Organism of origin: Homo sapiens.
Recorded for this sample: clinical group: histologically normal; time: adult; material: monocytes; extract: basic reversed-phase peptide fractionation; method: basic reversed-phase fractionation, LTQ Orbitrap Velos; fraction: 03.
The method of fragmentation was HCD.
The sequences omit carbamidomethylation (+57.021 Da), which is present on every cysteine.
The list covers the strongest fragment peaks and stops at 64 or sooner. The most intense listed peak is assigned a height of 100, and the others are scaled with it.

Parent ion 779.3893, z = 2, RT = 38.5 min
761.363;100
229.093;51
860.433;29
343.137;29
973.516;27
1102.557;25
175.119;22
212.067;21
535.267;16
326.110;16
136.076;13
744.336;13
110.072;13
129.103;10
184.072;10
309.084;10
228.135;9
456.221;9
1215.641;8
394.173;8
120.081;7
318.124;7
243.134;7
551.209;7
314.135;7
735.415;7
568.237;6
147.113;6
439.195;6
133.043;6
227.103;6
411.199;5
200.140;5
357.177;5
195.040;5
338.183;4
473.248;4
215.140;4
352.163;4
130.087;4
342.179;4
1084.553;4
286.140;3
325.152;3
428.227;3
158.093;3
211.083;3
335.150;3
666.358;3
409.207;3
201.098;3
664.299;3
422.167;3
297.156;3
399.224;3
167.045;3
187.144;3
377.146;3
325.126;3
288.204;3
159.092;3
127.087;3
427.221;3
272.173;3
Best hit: NNNLELVPESLCR 99%
PTMs: only the fixed ones
Formula: C64H108N20O23S
Monoisotopic mass: 1556.7617 Da
Precursor mass error: +1.5 ppm
Taxon: Homo sapiens
Precursor neutral mass: 1556.764 Da
Order taken from the database: P8-E9, S10-L11
What each peak is:
ion	m/z
y1	175.119
y2	335.150
y4	535.267
y6	761.363
y7	860.433
y8	973.516
y9	1102.557
y10	1215.641
b2	229.093
b3	343.137
b4	456.221
y1-NH3	158.093
y2-NH3	318.124
y6-NH3	744.336
y9-H2O	1084.553
b2-H2O	211.083
b2-NH3	212.067
b3-H2O	325.126
b3-NH3	326.110
b4-NH3	439.195
b5-NH3	568.237
a2	201.098
a4	428.227
internal NL-CO	200.140
internal LE-CO	215.140
internal PE	227.103
internal NL	228.135
internal LE	243.134
internal PES	314.135
internal NNL	342.179
internal NLE	357.177
internal PESL	427.221
imm C(cam)	133.043